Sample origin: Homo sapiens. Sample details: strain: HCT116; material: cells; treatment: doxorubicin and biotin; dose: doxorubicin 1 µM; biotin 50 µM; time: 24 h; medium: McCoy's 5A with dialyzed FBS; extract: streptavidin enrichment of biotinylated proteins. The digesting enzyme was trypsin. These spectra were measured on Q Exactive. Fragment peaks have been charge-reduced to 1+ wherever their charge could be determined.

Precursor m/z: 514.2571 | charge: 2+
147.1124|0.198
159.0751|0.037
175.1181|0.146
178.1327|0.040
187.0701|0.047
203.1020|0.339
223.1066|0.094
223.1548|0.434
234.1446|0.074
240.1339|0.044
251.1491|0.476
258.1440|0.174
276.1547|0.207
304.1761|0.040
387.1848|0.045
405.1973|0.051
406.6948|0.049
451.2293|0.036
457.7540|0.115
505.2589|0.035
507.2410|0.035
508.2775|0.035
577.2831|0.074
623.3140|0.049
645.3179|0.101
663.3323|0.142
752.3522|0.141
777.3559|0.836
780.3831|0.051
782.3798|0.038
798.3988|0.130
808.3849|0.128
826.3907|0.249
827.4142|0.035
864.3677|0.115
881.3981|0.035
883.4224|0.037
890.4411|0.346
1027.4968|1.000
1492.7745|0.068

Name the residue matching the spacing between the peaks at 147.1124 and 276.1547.
The spacing of 129.0423 matches glutamate (E), whose residue mass is 129.0426.

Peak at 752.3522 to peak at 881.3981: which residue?
Subtraction gives 129.0459, which matches the residue mass of glutamate (E) (129.0426).

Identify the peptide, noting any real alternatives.
HLAETAEEK (near certain, 99%)

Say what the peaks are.
1027.4968 = prec, 777.3559 = y(7), 251.1491 = b(2), 223.1548 = a(2), 890.4411 = y(8), 276.1547 = y(2), 147.1124 = y(1), 258.1440 = y(2)-18, 752.3522 = b(7), 577.2831 = y(5), 405.1973 = y(3), 623.3140 = b(6), 387.1848 = y(3)-18, 304.1761 = b(3)-18, 451.2293 = b(4), 881.3981 = b(8)

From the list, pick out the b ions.
b2, b4, b6, b7 and b8.

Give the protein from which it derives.
Neuron navigator 1 (NAV1, Q8NEY1), residues 1127 to 1135.